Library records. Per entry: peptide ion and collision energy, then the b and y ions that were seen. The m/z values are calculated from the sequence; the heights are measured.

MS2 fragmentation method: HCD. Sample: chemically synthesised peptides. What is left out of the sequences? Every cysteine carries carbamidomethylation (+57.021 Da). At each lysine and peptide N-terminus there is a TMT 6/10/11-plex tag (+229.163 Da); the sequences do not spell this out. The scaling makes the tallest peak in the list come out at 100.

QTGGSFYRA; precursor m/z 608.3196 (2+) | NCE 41
246.156 13 y2
358.229 71 b1
409.219 8 y3
459.276 19 b2
516.298 13 b3
556.288 15 y4
563.796 17 b8²⁺
643.320 10 y5
660.351 100 b5
757.363 15 y7
807.420 50 b6
858.410 42 y8
970.483 26 b7

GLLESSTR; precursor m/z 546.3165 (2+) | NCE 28
175.119 57 y1
276.167 9 y2
287.192 13 b1
400.276 17 b2
450.231 96 y4
513.360 22 b3
579.273 13 y5
642.402 100 b4
692.357 15 y6
729.434 23 b5
805.441 9 y7
816.466 27 b6
917.514 26 b7

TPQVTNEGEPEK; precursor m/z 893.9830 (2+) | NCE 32
331.218 90 b1
376.276 29 y1
556.329 14 b3
602.371 100 y3
655.398 19 b4
728.878 38 y11²⁺
731.414 5 y4
756.445 10 b5
788.435 33 y5
870.488 10 b6
917.478 10 y6
999.531 14 b7
1031.521 14 y7
1132.568 33 y8
1185.595 43 b9
1231.637 14 y9
1411.690 10 b11
1456.748 71 y11

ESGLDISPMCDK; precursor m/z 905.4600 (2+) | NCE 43
359.213 30 b1
376.276 54 y1
446.245 13 b2
491.303 9 y2
503.266 23 b3
616.350 11 b4
651.333 14 y3
731.377 100 b5
782.374 3 y4
844.461 10 b6
879.427 22 y5
931.493 12 b7
966.459 9 y6
1079.543 4 y7

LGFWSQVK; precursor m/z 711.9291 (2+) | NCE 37
343.254 61 b1
376.276 100 y1
400.276 50 b2
475.344 45 y2
547.344 68 b3
603.403 27 y3
690.435 71 y4
733.423 32 b4
820.456 26 b5
876.514 44 y5
948.514 44 b6
1023.582 13 y6
1047.583 23 b7
1080.604 47 y7

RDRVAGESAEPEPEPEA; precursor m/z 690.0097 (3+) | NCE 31
219.098 3 y2
316.150 68 y3
386.271 1 b1
501.298 3 b2
507.288 1 b7²⁺
542.246 6 y5
586.323 2 b9²⁺
650.844 26 b10²⁺
699.370 3 b11²⁺
763.892 62 b12²⁺
812.418 4 b13²⁺
876.939 100 b14²⁺

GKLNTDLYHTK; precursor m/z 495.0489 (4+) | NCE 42
307.695 4 y3²⁺
322.728 3 b2²⁺
376.276 22 y1
379.270 5 b3²⁺
436.292 7 b4²⁺
477.323 31 y2
486.816 4 b5²⁺
544.329 100 b6²⁺
600.871 10 b7²⁺
614.382 7 y3
682.403 2 b8²⁺
777.446 1 y4
1087.651 2 b6

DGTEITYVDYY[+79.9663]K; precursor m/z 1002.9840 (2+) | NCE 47
345.197 64 b1
376.276 37 y1
402.219 30 b2
503.266 47 b3
619.305 10 y2
632.309 100 b4
745.393 26 b5
782.369 9 y3
846.441 18 b6
897.396 3 y4
1009.504 3 b7
1108.572 2 b8
1223.599 4 b9

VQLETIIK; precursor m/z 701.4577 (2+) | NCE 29
329.239 100 b1
376.276 88 y1
457.297 62 b2
489.360 62 y2
570.381 48 b3
602.444 30 y3
699.424 74 b4
703.492 62 y4
800.472 34 b5
832.534 62 y5
913.556 54 b6
945.618 44 y6
1026.640 55 b7
1073.677 100 y7

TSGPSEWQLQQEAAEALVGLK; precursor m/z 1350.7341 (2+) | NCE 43
331.218 44 b1
376.276 84 y1
418.250 43 b2
475.271 37 b3
489.360 28 y2
546.381 97 y3
572.324 7 b4
645.450 42 y4
659.356 32 b5
758.534 21 y5
788.399 100 b6
829.571 22 y6
958.613 10 y7
974.478 39 b7
1029.651 10 y8
1100.688 8 y9
1102.537 58 b8
1215.621 22 b9
1229.730 4 y10
1343.679 14 b10

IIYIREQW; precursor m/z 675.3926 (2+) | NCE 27
205.097 25 y1
333.156 9 y2
343.254 76 b1
444.797 20 b5²⁺
456.338 41 b2
509.318 23 b6²⁺
573.348 73 b7²⁺
619.402 36 b3
731.383 13 y5
732.486 36 b4
894.447 37 y6
1007.531 100 y7

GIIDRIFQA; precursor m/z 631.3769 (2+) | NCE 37
218.114 22 y2
287.192 34 b1
365.182 12 y3
392.748 81 b5²⁺
400.276 54 b2
449.290 11 b6²⁺
513.360 54 b3
522.824 34 b7²⁺
586.853 59 b8²⁺
628.387 100 b4
634.367 99 y5
749.394 11 y6
784.488 4 b5
862.478 25 y7
975.562 14 y8
1044.640 6 b7